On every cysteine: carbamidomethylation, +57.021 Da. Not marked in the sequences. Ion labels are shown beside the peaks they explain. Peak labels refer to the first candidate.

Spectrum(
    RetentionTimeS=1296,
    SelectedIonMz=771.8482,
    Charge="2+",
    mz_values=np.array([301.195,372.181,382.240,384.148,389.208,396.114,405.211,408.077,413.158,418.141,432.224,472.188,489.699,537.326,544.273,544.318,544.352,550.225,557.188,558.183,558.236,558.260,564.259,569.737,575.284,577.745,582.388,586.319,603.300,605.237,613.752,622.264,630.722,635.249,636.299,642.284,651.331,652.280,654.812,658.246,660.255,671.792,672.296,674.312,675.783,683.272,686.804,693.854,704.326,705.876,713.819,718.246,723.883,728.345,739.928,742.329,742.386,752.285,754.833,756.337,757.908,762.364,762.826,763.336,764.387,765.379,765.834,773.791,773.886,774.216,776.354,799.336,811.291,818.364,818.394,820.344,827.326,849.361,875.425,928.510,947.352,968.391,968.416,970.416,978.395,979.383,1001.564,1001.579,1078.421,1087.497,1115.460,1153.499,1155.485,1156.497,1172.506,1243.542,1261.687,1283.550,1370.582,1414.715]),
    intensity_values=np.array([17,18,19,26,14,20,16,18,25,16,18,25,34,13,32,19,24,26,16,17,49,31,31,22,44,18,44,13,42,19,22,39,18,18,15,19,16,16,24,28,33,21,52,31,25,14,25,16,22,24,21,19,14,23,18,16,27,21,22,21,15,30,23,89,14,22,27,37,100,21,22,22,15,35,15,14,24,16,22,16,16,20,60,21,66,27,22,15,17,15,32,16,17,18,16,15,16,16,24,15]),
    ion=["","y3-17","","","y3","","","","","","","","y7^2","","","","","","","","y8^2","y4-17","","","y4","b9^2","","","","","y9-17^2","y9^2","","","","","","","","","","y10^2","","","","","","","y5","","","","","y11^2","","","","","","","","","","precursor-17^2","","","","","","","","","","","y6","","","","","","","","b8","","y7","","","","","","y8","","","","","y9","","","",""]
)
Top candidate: SLVQHCNEWQNK [secure]
Modified residues: only the fixed ones | Chemical formula: C65H99N21O21S | Calculated mass: 1541.7045 Da | Share of listed intensity explained: 25% | Bonds covered: 9 of 11 | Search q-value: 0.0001 | Neutral mass: 1541.682 Da

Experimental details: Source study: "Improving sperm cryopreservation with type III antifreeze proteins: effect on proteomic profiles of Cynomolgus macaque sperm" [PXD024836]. Experimental condition: organism: Macaca fascicularis; material: sperm. The digesting enzyme was trypsin. Instrument used: timsTOF Pro.